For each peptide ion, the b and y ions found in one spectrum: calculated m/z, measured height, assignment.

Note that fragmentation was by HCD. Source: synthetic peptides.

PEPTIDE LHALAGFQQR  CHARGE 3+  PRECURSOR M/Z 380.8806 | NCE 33
- ion at 175.119, 0.64 (y1)
- ion at 251.150, 0.64 (b2)
- ion at 289.656, 0.03 (y4++)
- ion at 303.178, 0.52 (y2)
- ion at 322.187, 0.94 (b3)
- ion at 431.236, 1.00 (y3)
- ion at 435.271, 0.20 (b4)
- ion at 506.309, 0.04 (b5)
- ion at 563.330, 0.28 (b6)
- ion at 578.305, 0.13 (y4)
- ion at 635.326, 0.17 (y5)
- ion at 706.363, 0.02 (y6)

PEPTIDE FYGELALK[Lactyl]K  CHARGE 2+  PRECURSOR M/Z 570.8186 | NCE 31
- ion at 147.113, 0.31 (y1)
- ion at 311.139, 0.31 (b2)
- ion at 347.229, 0.37 (y2)
- ion at 368.160, 0.15 (b3)
- ion at 387.242, 0.01 (y6++)
- ion at 460.313, 0.28 (y3)
- ion at 497.203, 0.03 (b4)
- ion at 497.284, 0.02 (y8++)
- ion at 531.350, 0.18 (y4)
- ion at 610.287, 0.03 (b5)
- ion at 644.434, 0.18 (y5)
- ion at 773.477, 0.04 (y6)
- ion at 830.498, 1.00 (y7)
- ion at 993.562, 0.13 (y8)

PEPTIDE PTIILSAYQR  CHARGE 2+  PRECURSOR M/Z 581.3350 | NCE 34
- ion at 175.119, 0.22 (y1)
- ion at 199.108, 0.50 (b2)
- ion at 303.178, 0.02 (y2)
- ion at 312.192, 0.37 (b3)
- ion at 425.276, 0.16 (b4)
- ion at 466.241, 0.06 (y3)
- ion at 537.278, 0.15 (y4)
- ion at 624.310, 0.71 (y5)
- ion at 737.394, 1.00 (y6)
- ion at 850.478, 0.96 (y7)
- ion at 963.562, 0.69 (y8)
- ion at 1064.610, 0.43 (y9)

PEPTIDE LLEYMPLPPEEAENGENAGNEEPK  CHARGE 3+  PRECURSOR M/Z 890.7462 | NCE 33
- ion at 147.113, 0.34 (y1)
- ion at 227.175, 0.31 (b2)
- ion at 244.166, 0.73 (y2)
- ion at 356.218, 0.26 (b3)
- ion at 519.281, 0.18 (b4)
- ion at 650.322, 0.10 (b5)
- ion at 673.315, 0.25 (y6)
- ion at 744.352, 0.15 (y7)
- ion at 747.375, 0.10 (b6)
- ion at 857.364, 0.10 (y16++)
- ion at 858.395, 0.21 (y8)
- ion at 860.459, 0.11 (b7)
- ion at 905.890, 1.00 (y17++)
- ion at 987.438, 0.11 (y9)
- ion at 1044.459, 0.23 (y10)
- ion at 1054.564, 0.14 (b9)
- ion at 1158.502, 0.13 (y11)
- ion at 1287.545, 0.10 (y12)
- ion at 1358.582, 0.09 (y13)
- ion at 1713.720, 0.08 (y16)

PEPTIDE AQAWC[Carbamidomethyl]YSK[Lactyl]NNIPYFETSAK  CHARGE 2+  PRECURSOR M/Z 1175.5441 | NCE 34
- ion at 136.074, 0.05 (immonium Y)
- ion at 147.113, 0.04 (y1)
- ion at 200.103, 0.34 (b2)
- ion at 218.150, 0.05 (y2)
- ion at 271.140, 0.33 (b3)
- ion at 305.182, 0.11 (y3)
- ion at 406.230, 0.18 (y4)
- ion at 457.219, 0.06 (b4)
- ion at 535.272, 0.14 (y5)
- ion at 682.341, 0.17 (y6)
- ion at 845.404, 0.06 (y7)
- ion at 942.457, 1.00 (y8)
- ion at 1055.541, 0.07 (y9)
- ion at 1169.584, 0.05 (y10)
- ion at 1283.627, 0.09 (y11)
- ion at 1483.743, 0.02 (y12)
- ion at 1570.775, 0.07 (y13)
- ion at 1733.838, 0.02 (y14)

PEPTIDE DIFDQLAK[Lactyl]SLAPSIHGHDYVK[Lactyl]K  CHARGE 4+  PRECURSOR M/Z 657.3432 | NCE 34
- ion at 147.113, 0.23 (y1)
- ion at 229.118, 0.31 (b2)
- ion at 347.229, 0.41 (y2)
- ion at 431.227, 0.07 (y6++)
- ion at 528.267, 0.16 (y8++)
- ion at 584.809, 0.10 (y9++)
- ion at 602.316, 0.10 (b10++)
- ion at 609.361, 0.09 (y4)
- ion at 619.272, 0.11 (b5)
- ion at 628.325, 0.13 (y10++)
- ion at 676.852, 1.00 (y11++)
- ion at 712.370, 0.51 (y12++)
- ion at 732.356, 0.14 (b6)
- ion at 768.912, 0.18 (y13++)
- ion at 803.393, 0.11 (b7)
- ion at 812.428, 0.43 (y14++)
- ion at 861.446, 0.09 (y6)
- ion at 912.486, 0.17 (y15++)
- ion at 918.468, 0.39 (y7)
- ion at 948.005, 0.23 (y16++)
- ion at 1003.509, 0.08 (b8)
- ion at 1055.527, 0.34 (y8)
- ion at 1090.542, 0.07 (b9)
- ion at 1168.611, 0.09 (y9)
- ion at 1255.643, 0.10 (y10)
- ion at 1352.696, 0.29 (y11)

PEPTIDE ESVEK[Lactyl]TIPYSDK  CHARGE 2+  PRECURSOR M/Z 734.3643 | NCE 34
- ion at 147.113, 0.07 (y1)
- ion at 217.082, 0.10 (b2)
- ion at 262.140, 0.04 (y2)
- ion at 316.150, 0.03 (b3)
- ion at 349.172, 0.17 (y3)
- ion at 445.193, 0.01 (b4)
- ion at 512.235, 0.06 (y4)
- ion at 512.271, 0.03 (y8++)
- ion at 609.288, 1.00 (y5)
- ion at 645.309, 0.01 (b5)
- ion at 722.372, 0.13 (y6)
- ion at 823.420, 0.25 (y7)
- ion at 1023.536, 0.13 (y8)
- ion at 1152.578, 0.10 (y9)
- ion at 1251.647, 0.02 (y10)

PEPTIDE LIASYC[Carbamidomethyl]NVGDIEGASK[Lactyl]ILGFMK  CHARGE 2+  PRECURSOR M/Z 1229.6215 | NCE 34
- ion at 147.113, 0.22 (y1)
- ion at 227.175, 0.75 (b2)
- ion at 278.153, 0.46 (y2)
- ion at 298.213, 0.26 (b3)
- ion at 385.245, 0.17 (b4)
- ion at 425.222, 0.23 (y3)
- ion at 482.243, 0.92 (y4)
- ion at 595.327, 1.00 (y5)
- ion at 708.411, 0.50 (y6)
- ion at 908.527, 0.21 (y7)
- ion at 978.471, 0.09 (b9)
- ion at 995.559, 0.39 (y8)
- ion at 1066.597, 0.13 (y9)
- ion at 1123.618, 0.57 (y10)
- ion at 1252.661, 0.39 (y11)
- ion at 1365.745, 0.28 (y12)
- ion at 1392.646, 0.05 (b13)
- ion at 1480.772, 0.11 (y13)
- ion at 1537.793, 0.87 (y14)
- ion at 1636.861, 0.13 (y15)
- ion at 1750.904, 0.13 (y16)

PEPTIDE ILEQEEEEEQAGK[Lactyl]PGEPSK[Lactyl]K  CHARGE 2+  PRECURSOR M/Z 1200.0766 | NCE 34
- ion at 227.175, 0.13 (b2)
- ion at 347.229, 0.17 (y2)
- ion at 356.218, 0.06 (b3)
- ion at 434.261, 0.09 (y3)
- ion at 484.277, 0.05 (b4)
- ion at 531.314, 0.80 (y4)
- ion at 613.319, 0.06 (b5)
- ion at 660.356, 0.05 (y5)
- ion at 717.378, 0.05 (y6)
- ion at 742.362, 0.04 (b6)
- ion at 814.430, 1.00 (y7)
- ion at 1014.547, 0.07 (y8)
- ion at 1071.568, 0.09 (y9)
- ion at 1142.605, 0.07 (y10)

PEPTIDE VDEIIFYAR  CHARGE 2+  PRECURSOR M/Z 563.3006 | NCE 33
- ion at 175.119, 1.00 (y1)
- ion at 215.103, 0.14 (b2)
- ion at 246.156, 0.31 (y2)
- ion at 335.190, 0.05 (y5++)
- ion at 409.219, 0.07 (y3)
- ion at 556.288, 0.75 (y4)
- ion at 669.372, 0.63 (y5)
- ion at 782.456, 0.24 (y6)

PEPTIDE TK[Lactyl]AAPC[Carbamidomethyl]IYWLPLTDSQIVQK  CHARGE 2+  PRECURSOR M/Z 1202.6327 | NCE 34
- ion at 147.113, 0.04 (y1)
- ion at 275.171, 0.04 (y2)
- ion at 302.171, 0.41 (b2)
- ion at 373.208, 0.79 (b3)
- ion at 374.240, 0.07 (y3)
- ion at 444.245, 0.20 (b4)
- ion at 487.324, 0.09 (y4)
- ion at 702.414, 0.15 (y6)
- ion at 814.413, 0.04 (b7)
- ion at 817.441, 0.07 (y7)
- ion at 918.489, 0.10 (y8)
- ion at 1128.626, 1.00 (y10)
- ion at 1241.710, 0.33 (y11)
- ion at 1427.789, 0.11 (y12)
- ion at 1590.853, 0.16 (y13)

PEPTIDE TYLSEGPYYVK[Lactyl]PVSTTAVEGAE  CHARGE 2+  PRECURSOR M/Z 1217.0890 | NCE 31
- ion at 148.060, 0.48 (y1)
- ion at 219.098, 0.24 (y2)
- ion at 265.118, 0.52 (b2)
- ion at 276.119, 0.22 (y3)
- ion at 378.202, 0.22 (b3)
- ion at 405.162, 0.51 (y4)
- ion at 465.234, 0.14 (b4)
- ion at 504.230, 0.26 (y5)
- ion at 575.267, 0.07 (y6)
- ion at 594.277, 0.14 (b5)
- ion at 651.298, 0.15 (b6)
- ion at 676.315, 0.11 (y7)
- ion at 680.354, 0.02 (y13++)
- ion at 687.335, 0.11 (b11++)
- ion at 735.861, 0.03 (b12++)
- ion at 748.351, 0.03 (b7)
- ion at 777.362, 0.08 (y8)
- ion at 785.395, 0.44 (b13++)
- ion at 828.911, 0.09 (b14++)
- ion at 843.417, 0.07 (y15++)
- ion at 864.395, 0.16 (y9)
- ion at 911.415, 0.16 (b8)
- ion at 929.959, 0.01 (b16++)
- ion at 963.463, 0.01 (y10)
- ion at 965.478, 0.01 (b17++)
- ion at 984.975, 0.01 (y18++)
- ion at 1060.516, 1.00 (y11)
- ion at 1074.478, 0.19 (b9)
- ion at 1143.562, 0.01 (b21++)
- ion at 1173.546, 0.48 (b10)
- ion at 1260.632, 0.40 (y12)
- ion at 1373.662, 0.47 (b11)
- ion at 1470.715, 0.03 (b12)
- ion at 1569.784, 0.08 (b13)
- ion at 1757.863, 0.01 (b15)
- ion at 1782.880, 0.01 (y16)
- ion at 1929.948, 0.01 (b17)

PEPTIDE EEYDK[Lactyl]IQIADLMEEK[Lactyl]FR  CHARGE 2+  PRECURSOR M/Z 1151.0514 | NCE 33
- ion at 175.119, 0.68 (y1)
- ion at 259.092, 0.29 (b2)
- ion at 322.187, 0.17 (y2)
- ion at 651.346, 0.38 (y4)
- ion at 737.299, 0.46 (b5)
- ion at 780.389, 0.23 (y5)
- ion at 911.429, 0.29 (y6)
- ion at 1024.513, 0.36 (y7)
- ion at 1139.540, 0.24 (y8)
- ion at 1210.577, 1.00 (y9)
- ion at 1323.661, 0.54 (y10)
- ion at 1451.720, 0.67 (y11)
- ion at 1564.804, 0.19 (y12)